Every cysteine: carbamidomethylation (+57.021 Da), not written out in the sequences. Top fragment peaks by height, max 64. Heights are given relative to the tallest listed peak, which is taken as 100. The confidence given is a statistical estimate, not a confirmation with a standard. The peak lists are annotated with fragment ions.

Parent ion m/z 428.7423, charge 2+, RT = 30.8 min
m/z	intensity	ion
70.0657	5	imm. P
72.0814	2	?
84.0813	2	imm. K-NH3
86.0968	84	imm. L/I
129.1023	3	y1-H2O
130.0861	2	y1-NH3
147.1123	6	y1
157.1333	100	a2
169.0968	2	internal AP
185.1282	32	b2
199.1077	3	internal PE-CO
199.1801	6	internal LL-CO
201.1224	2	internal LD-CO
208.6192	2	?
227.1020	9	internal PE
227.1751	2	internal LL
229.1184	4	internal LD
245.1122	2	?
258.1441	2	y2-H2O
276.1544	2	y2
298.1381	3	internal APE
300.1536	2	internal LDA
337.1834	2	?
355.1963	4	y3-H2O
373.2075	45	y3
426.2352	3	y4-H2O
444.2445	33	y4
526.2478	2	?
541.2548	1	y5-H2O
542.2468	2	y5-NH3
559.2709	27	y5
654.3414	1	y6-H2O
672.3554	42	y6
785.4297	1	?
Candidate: ALLDAPEK
Estimated confidence: 0.99
Monoisotopic mass: 855.4702 Da
Precursor mass error: -0.2 ppm
Share of listed intensity explained: 98%
Backbone bonds with an ion: 6 of 7
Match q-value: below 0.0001
Protein match: Glucose-6-phosphate isomerase (RAM_14265, A0A9R0NVF2)
Measured neutral mass: 855.470 Da
Order not fixed by the main ion series: A1-L2

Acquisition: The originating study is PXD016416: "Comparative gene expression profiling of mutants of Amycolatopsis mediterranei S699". Taxonomy: Amycolatopsis mediterranei S699. The sample: material: cells. The protein sample was treated with trypsin for digestion. Data acquired on Q Exactive.